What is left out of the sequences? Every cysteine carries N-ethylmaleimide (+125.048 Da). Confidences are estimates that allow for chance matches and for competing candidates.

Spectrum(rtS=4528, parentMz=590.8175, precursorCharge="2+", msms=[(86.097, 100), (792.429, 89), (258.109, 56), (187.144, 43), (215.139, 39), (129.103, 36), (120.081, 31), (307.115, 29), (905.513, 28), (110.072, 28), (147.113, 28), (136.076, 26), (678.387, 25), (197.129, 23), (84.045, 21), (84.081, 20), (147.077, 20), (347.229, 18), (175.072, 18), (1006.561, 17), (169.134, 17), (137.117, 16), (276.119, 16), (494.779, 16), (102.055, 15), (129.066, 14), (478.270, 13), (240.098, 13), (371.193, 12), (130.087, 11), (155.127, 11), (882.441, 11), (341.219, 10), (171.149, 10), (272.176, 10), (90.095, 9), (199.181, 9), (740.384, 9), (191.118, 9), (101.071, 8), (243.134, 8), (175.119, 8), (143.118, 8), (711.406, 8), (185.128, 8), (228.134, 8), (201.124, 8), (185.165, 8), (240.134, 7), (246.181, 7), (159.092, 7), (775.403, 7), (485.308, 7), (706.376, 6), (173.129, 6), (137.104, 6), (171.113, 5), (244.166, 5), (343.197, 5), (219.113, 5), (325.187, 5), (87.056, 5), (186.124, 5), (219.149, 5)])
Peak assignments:
147.113  y1 +K
246.181  y2 +V
347.229  y3 +T
478.270  y4 +M
678.387  y6 +SL
792.429  y7 +N
905.513  y8 +I
1006.561  y9 +T
175.072  b2 +SS
276.119  b3 +T
129.103  y1-H2O
130.087  y1-NH3
775.403  y7-NH3
494.779  y9-H2O++
258.109  b3-H2O
371.193  b4-H2O
147.077  a2
173.129  internal SL-CO
187.144  internal TI-CO
197.129  internal TI-H2O
201.124  internal SL
215.139  internal TI
228.134  internal IN
84.081  K-NH3 immonium
86.097  L/I immonium
87.056  N immonium
Candidate sequences:
  SSTINSLMTVK, 99%
Chemical formula: C49H89N13O18S
Calculated monoisotopic mass: 1179.6169 Da
Intensity explained: 61%
Backbone bonds with an ion: 8 of 10
Source protein: Large subunit GTPase 1 homolog (Ns3, Q9W590)
Residues: 351-361
Species: Drosophila melanogaster
Precursor neutral mass: 1179.620 Da

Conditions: The biological material was derived from Drosophila melanogaster. For digestion, trypsin was used. Spectra were acquired by HCD fragmentation; the instrument was Q Exactive Plus.